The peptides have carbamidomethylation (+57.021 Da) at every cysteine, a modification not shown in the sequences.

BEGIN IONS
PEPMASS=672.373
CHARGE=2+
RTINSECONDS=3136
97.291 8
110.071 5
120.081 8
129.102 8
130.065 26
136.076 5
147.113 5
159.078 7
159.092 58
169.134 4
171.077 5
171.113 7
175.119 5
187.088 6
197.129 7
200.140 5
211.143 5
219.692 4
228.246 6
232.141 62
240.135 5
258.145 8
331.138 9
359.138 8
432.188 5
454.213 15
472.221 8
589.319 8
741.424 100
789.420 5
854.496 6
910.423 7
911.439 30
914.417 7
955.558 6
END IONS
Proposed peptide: LGSMTIPIIAN(+0.98)GR
How sure: confident, 99%
Formula: C58H102N16O18S | Calculated mass: 1342.7279 Da | Backbone bonds with an ion: 6 of 12 | Source protein: Tat pathway signal sequence domain protein (CCNA_01424, A0A0H3C6H8) | Protein's organism: Caulobacter vibrioides
Annotated peaks:
- 741.424: y7
- 232.141: y2
- 258.145: b3
- 472.221: b5-H2O
- 171.113: b2
- 955.558: y9
- 240.135: b3-H2O
- 211.143: int(IP)
- 175.119: y1

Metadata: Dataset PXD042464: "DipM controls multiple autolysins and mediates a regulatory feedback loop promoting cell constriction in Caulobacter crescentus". The sample under study is from Caulobacter vibrioides. Experimental condition: strain: NA1000 derivative; material: cells; extract: anti-FLAG co-immunoprecipitation after formaldehyde crosslinking. The digesting enzyme was trypsin. Measured on Q Exactive Plus (HCD).